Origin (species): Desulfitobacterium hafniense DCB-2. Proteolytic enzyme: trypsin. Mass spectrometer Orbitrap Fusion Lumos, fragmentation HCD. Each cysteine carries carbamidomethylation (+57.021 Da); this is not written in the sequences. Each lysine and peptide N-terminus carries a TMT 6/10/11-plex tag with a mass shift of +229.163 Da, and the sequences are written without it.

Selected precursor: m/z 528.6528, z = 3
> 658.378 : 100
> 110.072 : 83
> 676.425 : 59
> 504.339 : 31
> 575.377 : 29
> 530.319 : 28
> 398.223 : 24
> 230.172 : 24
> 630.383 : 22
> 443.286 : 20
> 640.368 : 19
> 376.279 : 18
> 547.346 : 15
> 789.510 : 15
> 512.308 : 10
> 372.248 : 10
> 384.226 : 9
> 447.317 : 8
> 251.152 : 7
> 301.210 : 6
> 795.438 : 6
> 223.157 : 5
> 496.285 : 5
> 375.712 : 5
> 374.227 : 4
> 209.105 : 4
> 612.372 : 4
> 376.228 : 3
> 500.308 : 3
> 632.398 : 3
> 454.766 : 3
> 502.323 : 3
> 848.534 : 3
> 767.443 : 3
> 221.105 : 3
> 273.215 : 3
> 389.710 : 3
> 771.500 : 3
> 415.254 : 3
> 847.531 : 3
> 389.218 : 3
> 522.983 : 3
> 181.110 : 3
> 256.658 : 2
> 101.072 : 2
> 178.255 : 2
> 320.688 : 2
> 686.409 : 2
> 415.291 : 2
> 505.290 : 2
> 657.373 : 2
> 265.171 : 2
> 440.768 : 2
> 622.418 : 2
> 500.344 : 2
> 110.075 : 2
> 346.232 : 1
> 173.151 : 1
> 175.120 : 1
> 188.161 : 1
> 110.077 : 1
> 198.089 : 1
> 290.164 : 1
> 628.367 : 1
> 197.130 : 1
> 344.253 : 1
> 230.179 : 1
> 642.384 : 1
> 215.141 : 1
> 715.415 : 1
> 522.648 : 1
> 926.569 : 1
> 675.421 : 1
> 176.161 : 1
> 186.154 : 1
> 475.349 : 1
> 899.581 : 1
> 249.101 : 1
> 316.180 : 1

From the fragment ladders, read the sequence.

The precursor is at m/z 528.6528, its charge is 3+, and its neutral mass is 1582.937 Da.

y ladder as read from the C-terminus, with water plus a proton (19.018) as the base:
y1 376.279: +357.261 = K(+229.16)
y2 447.317: +71.038 = A
y3 504.339: +57.022 = G
y4 575.377: +71.038 = A
y5 676.425: +101.048 = T
y6 789.510: +113.085 = L/I
y7 926.569: +137.059 = H
Delta (MH+ - last y): 657.37 = an unread stretch

b series read N-terminus first; origin at a proton (1.007):
b1 301.210: +300.203 = A with the terminal +229.16
b2 372.248: +71.038 = A
b3 443.286: +71.038 = A
b4 530.319: +87.033 = S
b5 658.378: +128.059 = Q
b6 795.438: +137.060 = H

Peptide matched to the spectrum: AAASQHLTAGAK, computed mass 1582.920 Da. The steps do not tell L from I, so the letters chosen there are not shown by the ladders.

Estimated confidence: 0.99
Interpreted peaks: 101.072: immonium Q, 110.072: immonium H, 197.130: LT-H2O internal, 215.141: LT internal, 223.157: HL-CO internal, 230.172: tag ion, 251.152: HL internal, 273.215: a1, 301.210: b1, 344.253: a2, 372.248: b2, 376.279: y1, 389.218: b6-H2O²⁺, 389.710: b6-NH3²⁺, 398.223: b6²⁺, 415.291: a3, 443.286: b3, 447.317: y2, 454.766: b7²⁺, 496.285: b8-H2O²⁺, 502.323: a4, 504.339: y3, 505.290: b8²⁺, 512.308: b4-H2O, 522.648: p-H2O³⁺, 530.319: b4, 575.377: y4, 630.383: a5, 640.368: b5-H2O, 658.378: b5, 676.425: y5, 767.443: a6, 771.500: y6-H2O, 789.510: y6, 795.438: b6, 926.569: y7